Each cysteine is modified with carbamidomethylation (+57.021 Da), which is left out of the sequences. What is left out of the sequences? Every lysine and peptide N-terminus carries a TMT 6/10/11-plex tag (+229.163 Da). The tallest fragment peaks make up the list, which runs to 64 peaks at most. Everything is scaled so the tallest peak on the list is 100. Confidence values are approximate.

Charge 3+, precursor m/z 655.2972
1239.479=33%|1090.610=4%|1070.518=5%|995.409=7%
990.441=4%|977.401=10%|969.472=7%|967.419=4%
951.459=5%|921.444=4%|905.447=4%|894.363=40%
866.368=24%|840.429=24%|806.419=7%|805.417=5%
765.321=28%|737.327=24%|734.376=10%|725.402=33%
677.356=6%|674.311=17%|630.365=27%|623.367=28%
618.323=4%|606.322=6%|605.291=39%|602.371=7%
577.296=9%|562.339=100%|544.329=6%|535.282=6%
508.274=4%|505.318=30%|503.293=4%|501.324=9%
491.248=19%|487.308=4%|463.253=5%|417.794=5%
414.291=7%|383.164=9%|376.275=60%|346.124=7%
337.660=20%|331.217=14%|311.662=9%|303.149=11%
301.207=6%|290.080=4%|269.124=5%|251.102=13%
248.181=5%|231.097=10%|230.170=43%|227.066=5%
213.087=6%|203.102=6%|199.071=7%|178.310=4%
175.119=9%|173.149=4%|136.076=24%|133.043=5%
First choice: TCNCETEDYGEK
Confidence: 99%
Next best: none found
PTMs: only the fixed ones
Calculated mass: 1962.8705 Da
Matched intensity: 70%
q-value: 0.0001
Taxon: Mus musculus
Precursor neutral mass: 1962.870 Da
Residues the ladder does not order: none
Peak assignments: 133.043 imm(C(cam)); 136.076 imm(Y); 203.102 internal-ET-CO; 213.087 internal-ET-H2O; 230.170 tag ion; 231.097 internal-ET; 290.080 internal-CE; 331.217 b1; 346.124 internal-TED; 376.275 y1; 463.253 a2; 487.308 y2-H2O; 491.248 b2; 505.318 y2; 544.329 y3-H2O; 562.339 y3; 577.296 a3; 605.291 b3; 725.402 y4; 737.327 y10++; 765.321 b4; 840.429 y5; 866.368 a5; 894.363 b5; 951.459 y6-H2O; 967.419 a6; 969.472 y6; 977.401 b6-H2O; 995.409 b6; 1070.518 y7; 1239.479 b8

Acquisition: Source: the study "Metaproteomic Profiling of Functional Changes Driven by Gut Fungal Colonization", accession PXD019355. Organism: Mus musculus. The sample: material: jejunal tissue. Protease: trypsin. Spectra from Orbitrap Fusion Lumos, fragmentation method HCD.